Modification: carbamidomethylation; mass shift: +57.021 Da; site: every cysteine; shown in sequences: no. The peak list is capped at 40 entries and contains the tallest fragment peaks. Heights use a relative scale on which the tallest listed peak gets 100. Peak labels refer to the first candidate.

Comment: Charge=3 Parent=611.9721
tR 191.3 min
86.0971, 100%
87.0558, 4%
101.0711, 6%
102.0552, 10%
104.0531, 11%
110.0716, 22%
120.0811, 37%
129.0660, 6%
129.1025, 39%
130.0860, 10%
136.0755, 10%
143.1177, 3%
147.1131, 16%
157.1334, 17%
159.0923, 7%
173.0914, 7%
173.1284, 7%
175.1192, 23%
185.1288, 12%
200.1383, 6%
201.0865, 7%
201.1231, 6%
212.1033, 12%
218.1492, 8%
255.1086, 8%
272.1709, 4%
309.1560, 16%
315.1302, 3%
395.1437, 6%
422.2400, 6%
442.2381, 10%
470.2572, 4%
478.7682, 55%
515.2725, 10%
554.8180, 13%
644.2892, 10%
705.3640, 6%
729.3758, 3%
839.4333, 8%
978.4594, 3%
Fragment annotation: 86.0971 [imm. L/I], 129.1025 [y1-H2O], 120.0811 [imm. F], 147.1131 [y1], 309.1560 [y5-NH3++], 104.0531 [imm. M], 644.2892 [b6], 102.0552 [imm. E], 130.0860 [y1-NH3], 422.2400 [internal-PPNI], 705.3640 [y6], 87.0558 [imm. N], 315.1302 [internal-AEN], 978.4594 [y9]
Assignment: MGFPPNIVDSAAENMIK (prob. 0.90)
PTMs: none
Calculated monoisotopic mass: 1832.8801 Da
Precursor error: +7.8 ppm
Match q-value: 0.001
Source protein: Succinate--CoA ligase [ADP-forming] subunit beta, mitochondrial (SUCLA2, A0ABI7ZC75)
Protein positions: 230-246
Measured neutral mass: 1832.894 Da
Residues the ladder does not order: M1-N6, I7-V8, D9-A11, A12-I16

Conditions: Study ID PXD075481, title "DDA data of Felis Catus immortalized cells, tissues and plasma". The sample was taken from Felis catus. Recorded for this sample: material: brain tissue; health: healthy. The peptides result from digestion with trypsin. The measurements used Q Exactive HF as the mass spectrometer and HCD for fragmentation.